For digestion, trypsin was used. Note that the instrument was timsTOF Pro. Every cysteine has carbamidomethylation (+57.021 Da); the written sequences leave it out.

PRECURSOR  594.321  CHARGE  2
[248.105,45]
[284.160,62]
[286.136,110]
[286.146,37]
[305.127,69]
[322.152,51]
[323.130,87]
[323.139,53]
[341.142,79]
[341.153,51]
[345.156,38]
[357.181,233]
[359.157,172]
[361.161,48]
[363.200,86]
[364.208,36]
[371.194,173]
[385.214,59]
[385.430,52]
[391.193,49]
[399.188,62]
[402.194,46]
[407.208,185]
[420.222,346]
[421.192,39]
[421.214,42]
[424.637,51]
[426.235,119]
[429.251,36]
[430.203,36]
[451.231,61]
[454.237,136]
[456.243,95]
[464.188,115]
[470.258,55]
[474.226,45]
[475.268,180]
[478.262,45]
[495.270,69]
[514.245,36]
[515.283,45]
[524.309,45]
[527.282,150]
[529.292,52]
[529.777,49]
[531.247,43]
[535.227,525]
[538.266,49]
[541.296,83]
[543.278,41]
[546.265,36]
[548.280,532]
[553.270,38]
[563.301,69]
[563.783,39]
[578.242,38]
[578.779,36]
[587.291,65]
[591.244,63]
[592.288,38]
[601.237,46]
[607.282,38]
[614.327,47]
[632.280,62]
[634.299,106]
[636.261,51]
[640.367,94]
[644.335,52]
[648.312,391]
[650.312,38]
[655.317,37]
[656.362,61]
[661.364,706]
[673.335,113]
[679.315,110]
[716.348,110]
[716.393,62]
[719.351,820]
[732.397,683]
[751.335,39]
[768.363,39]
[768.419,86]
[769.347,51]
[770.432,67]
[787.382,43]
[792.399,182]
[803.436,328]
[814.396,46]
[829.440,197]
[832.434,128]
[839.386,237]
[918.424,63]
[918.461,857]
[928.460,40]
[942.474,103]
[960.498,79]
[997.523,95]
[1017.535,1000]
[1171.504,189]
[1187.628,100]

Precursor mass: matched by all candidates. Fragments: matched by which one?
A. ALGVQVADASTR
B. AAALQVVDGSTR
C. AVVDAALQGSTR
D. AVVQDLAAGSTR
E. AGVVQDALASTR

Chosen: C (AVVDAALQGSTR). How many b and y ions does each candidate match? 1 for A, 3 for B, 13 for C, 5 for D and 2 for E.

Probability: 99%
Marked peaks:
363.200 y3+
420.222 y4+
548.280 y5+
661.364 y6+
732.397 y7+
803.436 y8+
918.461 y9+
1017.535 y10+
385.214 b4+
456.243 b5+
527.282 b6+
640.367 b7+
768.419 b8+
531.247 y5-NH3+
644.335 y6-NH3+
451.231 y9-NH3++
371.194 int DAAL